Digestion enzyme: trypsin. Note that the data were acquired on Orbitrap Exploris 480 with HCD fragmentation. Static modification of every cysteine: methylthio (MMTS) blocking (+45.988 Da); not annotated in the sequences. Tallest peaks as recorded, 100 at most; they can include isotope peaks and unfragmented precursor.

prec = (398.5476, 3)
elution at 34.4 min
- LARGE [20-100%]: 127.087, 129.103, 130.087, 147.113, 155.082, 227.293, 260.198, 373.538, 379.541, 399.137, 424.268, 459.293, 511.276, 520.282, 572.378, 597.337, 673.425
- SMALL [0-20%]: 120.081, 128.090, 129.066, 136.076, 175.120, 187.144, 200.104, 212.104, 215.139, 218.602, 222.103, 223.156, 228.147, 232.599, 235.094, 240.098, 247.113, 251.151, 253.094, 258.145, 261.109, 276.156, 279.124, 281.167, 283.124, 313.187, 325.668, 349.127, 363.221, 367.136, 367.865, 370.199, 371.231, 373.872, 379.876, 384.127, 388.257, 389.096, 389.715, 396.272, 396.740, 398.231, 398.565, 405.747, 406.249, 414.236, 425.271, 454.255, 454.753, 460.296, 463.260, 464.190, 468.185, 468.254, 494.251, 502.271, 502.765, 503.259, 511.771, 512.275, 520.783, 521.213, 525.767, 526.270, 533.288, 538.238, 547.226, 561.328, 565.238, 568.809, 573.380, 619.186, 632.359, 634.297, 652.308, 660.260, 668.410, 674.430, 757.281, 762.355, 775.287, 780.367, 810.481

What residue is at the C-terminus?
Lysine, written K.

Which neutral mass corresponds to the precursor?
First m/z − 1.00728, then × 3: 1192.621 Da.

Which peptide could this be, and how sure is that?
GPNDHTIAQIK - high, 99%

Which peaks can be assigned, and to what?
y1 at 147.113, y2 at 260.198, y3 at 388.257, y4 at 459.293, y5 at 572.378, y6 at 673.425, y7 at 810.481, y7^2+ at 405.747, y8^2+ at 463.260, y9^2+ at 520.282, y10^2+ at 568.809, y10^3+ at 379.541, b2 at 155.082, b5 at 521.213, b5^2+ at 261.109, y1-18 at 129.103, y1-17 at 130.087, y3-17 at 371.231, y7-18^2+ at 396.740, y8-18^2+ at 454.255, y9-18^2+ at 511.276, y9-17^2+ at 511.771, a2 at 127.087, internal IAQ at 313.187, internal NDH at 367.136, internal TIAQ at 414.236, internal PNDH at 464.190, internal NDHT at 468.185, internal PNDHT at 565.238, a2 isotope at 128.090, y10^3+ isotope at 379.876, y7^2+ isotope at 406.249, y8-18^2+ isotope at 454.753, y4 isotope at 460.296, y9-17^2+ isotope at 512.275, y9^2+ isotope at 520.783, y5 isotope at 573.380, y6 isotope at 674.430